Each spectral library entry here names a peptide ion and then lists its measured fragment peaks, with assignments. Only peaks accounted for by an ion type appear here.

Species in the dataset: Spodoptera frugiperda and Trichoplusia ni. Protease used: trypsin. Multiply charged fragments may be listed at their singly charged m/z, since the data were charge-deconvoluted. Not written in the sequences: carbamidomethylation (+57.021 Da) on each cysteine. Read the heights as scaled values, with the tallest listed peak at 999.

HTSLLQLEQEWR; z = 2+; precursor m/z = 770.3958
<pre>
  110.072|999 imm(H)
  159.092|164 imm(W)
  175.119|196 y1
  201.124|81 int SL
  211.120|79 a2
  221.104|54 b2-H2O
  239.114|350 b2
  242.150|62 int LQ
  361.199|188 y2
  421.221|51 b4-H2O
  552.310|84 b5
  618.300|85 y4
  747.343|55 y5
  776.428|47 b7-NH3
  793.450|75 b7
  860.427|107 y6
  971.455|65 y7-NH3
  988.486|153 y7
  1101.570|171 y8
  1214.657|89 y9
  1301.687|416 y10
  1402.736|204 y11
</pre>
Confidence: near certain

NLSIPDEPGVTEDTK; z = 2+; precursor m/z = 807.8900
<pre>
  129.102|173 y1-H2O
  130.086|50 y1-NH3
  147.113|89 y1
  173.128|48 int LS-CO
  183.113|61 int LS-H2O
  185.092|42 int PD-CO
  200.139|453 a2
  201.123|47 int LS
  211.108|64 b2-NH3
  213.087|95 int PD
  228.134|520 b2
  248.161|71 y2
  254.149|52 int PGV
  297.156|999 b3-H2O
  315.166|133 b3
  342.130|103 int PDE
  410.242|64 b4-H2O
  593.276|242 y5
  599.266|96 int PGVTED
  828.402|42 y8-H2O
  846.420|422 y8
  957.454|90 y9-H2O
  975.465|151 y9
  1187.543|519 y11
</pre>
Confidence: very likely

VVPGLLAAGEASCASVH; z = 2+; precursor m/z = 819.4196
<pre>
  110.072|205 imm(H)
  156.077|586 y1
  171.149|242 a2
  199.144|92 b2
  200.103|54 int AAG
  255.145|100 y2
  258.108|42 int AGE
  268.166|999 int PGL
  284.196|37 int GLL
  319.107|41 int ASC
  342.177|132 y3
  367.234|67 int VPGL
  381.249|322 int PGLL
  413.214|95 y4
  452.285|220 int PGLLA
  523.322|120 int PGLLAA
  573.245|100 y5
  660.275|124 y6
  731.313|141 y7
  860.353|49 y8
  899.369|42 y9-H2O
  917.375|364 y9
  988.414|337 y10
  1059.451|371 y11
  1172.536|163 y12
  1439.693|116 y15
</pre>
Confidence: near certain

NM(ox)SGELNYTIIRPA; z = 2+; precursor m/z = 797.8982
<pre>
  136.076|248 imm(Y)
  187.108|224 y2
  197.128|93 int TI-H2O
  198.087|243 b2-CH4SO
  199.180|157 int II-CO
  215.139|63 int TI
  227.176|64 int II
  228.134|149 int LN
  245.058|175 b2-NH3
  262.086|922 b2
  285.119|98 b3-CH4SO
  326.179|81 y3-NH3
  343.208|532 y3
  349.117|87 b3
  456.293|312 y4
  535.183|80 b5
  569.377|298 y5
  670.424|532 y6
  833.490|472 y7
  947.531|845 y8
  1060.613|724 y9
  1189.658|229 y10
  1246.679|495 y11
  1315.705|96 y12-H2O
  1333.713|999 y12
</pre>
Confidence: near certain

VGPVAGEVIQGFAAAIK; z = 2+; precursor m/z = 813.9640
<pre>
  120.081|468 imm(F)
  127.086|71 int GP-CO
  129.066|76 int AG
  129.102|293 a2
  130.086|132 y1-NH3
  147.113|292 y1
  155.081|226 int GP
  169.133|999 int PV-CO
  171.113|70 int VA
  197.128|287 int PV
  201.123|107 int EV-CO
  226.155|279 a3
  228.134|228 int VAG
  229.118|74 int EV
  254.150|500 b3
  258.107|113 int AGE
  260.197|102 y2
  268.165|143 int PVA
  325.188|300 int GPVA
  325.224|273 a4
  331.234|81 y3
  353.216|100 b4
  357.177|127 int VAGE
  396.263|136 a5
  402.272|124 y4
  424.257|72 b5
  454.228|100 int PVAGE
  473.311|169 y5
  553.297|95 int PVAGEV
  610.320|71 b7
  677.399|300 y7
  788.431|123 y8-NH3
  805.461|151 y8
  918.540|255 y9
  1017.610|223 y10
  1203.673|570 y12
  1274.714|498 y13
</pre>
Confidence: near certain